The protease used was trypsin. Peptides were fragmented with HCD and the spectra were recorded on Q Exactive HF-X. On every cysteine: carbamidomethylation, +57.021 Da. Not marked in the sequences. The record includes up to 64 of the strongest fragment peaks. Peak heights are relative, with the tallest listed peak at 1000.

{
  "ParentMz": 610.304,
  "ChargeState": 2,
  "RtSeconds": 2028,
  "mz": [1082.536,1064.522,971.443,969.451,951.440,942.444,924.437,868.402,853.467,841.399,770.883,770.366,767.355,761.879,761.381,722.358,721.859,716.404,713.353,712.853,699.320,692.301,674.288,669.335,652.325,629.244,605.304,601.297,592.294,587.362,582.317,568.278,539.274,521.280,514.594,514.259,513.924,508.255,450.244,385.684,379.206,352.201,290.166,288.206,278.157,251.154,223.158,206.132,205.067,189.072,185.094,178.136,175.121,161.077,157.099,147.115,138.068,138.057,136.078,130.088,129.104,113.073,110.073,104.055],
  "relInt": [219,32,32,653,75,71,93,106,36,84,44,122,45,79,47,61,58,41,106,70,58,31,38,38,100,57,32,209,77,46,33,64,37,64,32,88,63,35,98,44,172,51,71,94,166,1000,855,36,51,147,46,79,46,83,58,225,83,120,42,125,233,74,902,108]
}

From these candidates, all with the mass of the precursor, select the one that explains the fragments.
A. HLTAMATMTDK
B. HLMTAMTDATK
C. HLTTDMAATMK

HLTTDMAATMK, option C.

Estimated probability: 99%
Matched peaks: 147.115 y1, 278.157 y2, 379.206 y3, 450.244 y4, 521.280 y5, 652.325 y6, 767.355 y7, 868.402 y8, 969.451 y9, 1082.536 y10, 251.154 b2, 352.201 b3, 568.278 b5, 699.320 b6, 770.366 b7, 385.684 b7(2+), 841.399 b8, 942.444 b9, 129.104 y1-H2O, 130.088 y1-NH3, 951.440 y9-H2O, 1064.522 y10-H2O, 924.437 b9-H2O, 223.158 a2, 601.297 precursor-H2O(2+), 104.055 imm. M, 110.073 imm. H